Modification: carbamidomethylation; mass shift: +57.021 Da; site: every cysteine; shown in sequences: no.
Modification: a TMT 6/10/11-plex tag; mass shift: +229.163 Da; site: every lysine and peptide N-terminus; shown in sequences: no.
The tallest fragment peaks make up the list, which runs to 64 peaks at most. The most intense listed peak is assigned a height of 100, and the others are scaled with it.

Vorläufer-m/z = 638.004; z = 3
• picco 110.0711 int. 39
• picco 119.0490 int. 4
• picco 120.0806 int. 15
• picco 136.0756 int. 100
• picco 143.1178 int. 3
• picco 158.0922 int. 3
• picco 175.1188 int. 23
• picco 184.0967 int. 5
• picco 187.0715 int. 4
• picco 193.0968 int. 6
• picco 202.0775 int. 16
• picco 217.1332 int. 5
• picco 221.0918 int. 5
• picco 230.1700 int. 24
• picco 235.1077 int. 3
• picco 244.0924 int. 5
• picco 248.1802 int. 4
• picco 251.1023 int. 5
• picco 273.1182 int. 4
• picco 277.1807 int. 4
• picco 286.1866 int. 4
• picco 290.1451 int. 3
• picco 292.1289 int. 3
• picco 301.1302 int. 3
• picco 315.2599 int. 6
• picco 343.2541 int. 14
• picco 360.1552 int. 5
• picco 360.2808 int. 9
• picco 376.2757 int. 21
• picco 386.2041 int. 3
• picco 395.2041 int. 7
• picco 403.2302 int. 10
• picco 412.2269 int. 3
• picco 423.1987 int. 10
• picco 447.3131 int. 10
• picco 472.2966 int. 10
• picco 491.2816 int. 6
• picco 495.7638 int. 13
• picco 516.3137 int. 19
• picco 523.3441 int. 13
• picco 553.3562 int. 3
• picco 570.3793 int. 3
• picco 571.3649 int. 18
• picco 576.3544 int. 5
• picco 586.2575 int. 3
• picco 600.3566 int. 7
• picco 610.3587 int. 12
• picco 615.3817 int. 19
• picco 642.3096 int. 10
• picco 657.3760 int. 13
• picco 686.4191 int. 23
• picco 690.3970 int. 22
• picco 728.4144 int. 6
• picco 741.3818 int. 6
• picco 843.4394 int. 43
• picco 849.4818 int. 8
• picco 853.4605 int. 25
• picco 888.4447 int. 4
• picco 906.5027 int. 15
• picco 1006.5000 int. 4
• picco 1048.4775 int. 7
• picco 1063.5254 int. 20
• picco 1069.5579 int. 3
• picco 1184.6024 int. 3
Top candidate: LEQGADYGYAVIIDR [99%]
Modified residues: only the fixed ones
Elemental formula: C83[13C]4H135N20[15N]O27
Cleavages seen: 14 of 14
Order not fixed by the main ion series: none
What each peak is:
136.0756	imm(Y)
158.0922	y1-NH3+
175.1188	y1+
187.0715	internal AD
193.0968	internal YG-CO
221.0918	internal YG
230.1700	cleaved tag
235.1077	internal YA
244.0924	internal GAD
273.1182	y2-NH3+
290.1451	y2+
292.1289	internal GYA
315.2599	a1+
343.2541	b1+
386.2041	y3-NH3+
403.2302	y3+
472.2966	b2+
516.3137	y4+
600.3566	b3+
615.3817	y5+
657.3760	b4+
686.4191	y6+
728.4144	b5+
843.4394	b6+
849.4818	y7+
906.5027	y8+
1006.5000	b7+
1063.5254	b8+
1069.5579	y9+
1184.6024	y10+

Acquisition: The sample comes from Chryseobacterium sp. P567. The sample: strain: WX1; material: cells; time: 24 h; medium: doxycycline degradation medium. Cleavage enzyme: trypsin. The instrument in this experiment was Orbitrap Exploris 480; ions were fragmented by HCD.